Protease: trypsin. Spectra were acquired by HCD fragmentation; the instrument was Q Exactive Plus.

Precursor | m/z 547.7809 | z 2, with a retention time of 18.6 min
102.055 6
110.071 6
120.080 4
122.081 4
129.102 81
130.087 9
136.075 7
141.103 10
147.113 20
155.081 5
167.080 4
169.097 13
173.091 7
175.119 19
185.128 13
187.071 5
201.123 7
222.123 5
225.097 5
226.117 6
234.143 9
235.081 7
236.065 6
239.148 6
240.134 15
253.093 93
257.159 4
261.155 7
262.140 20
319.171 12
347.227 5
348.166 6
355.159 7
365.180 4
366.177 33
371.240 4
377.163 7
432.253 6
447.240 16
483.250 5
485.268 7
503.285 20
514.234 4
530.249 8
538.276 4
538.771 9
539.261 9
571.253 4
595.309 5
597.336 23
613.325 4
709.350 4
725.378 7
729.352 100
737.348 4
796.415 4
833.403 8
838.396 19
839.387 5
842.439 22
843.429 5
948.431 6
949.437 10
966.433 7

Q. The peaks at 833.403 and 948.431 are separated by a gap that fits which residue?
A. Taking the difference yields 115.028, in agreement with aspartate (D), residue mass 115.027.

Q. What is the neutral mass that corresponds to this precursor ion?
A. 1093.547 Da = 2 × (m/z − 1.00728).

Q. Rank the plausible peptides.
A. KQTFNVDDK [90%]

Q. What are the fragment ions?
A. y1 (147.11), y2 (262.14), y3 (377.16), y6 (737.35), y7 (838.40), b2 (257.16), b7 (833.40), b8 (948.43), y1-H2O (129.10), y1-NH3 (130.09), y8-NH3 (949.44), b2-H2O (239.15), b2-NH3 (240.13), precursor-H2O(2+) (538.77), precursor-NH3(2+) (539.26), immonium F (120.08)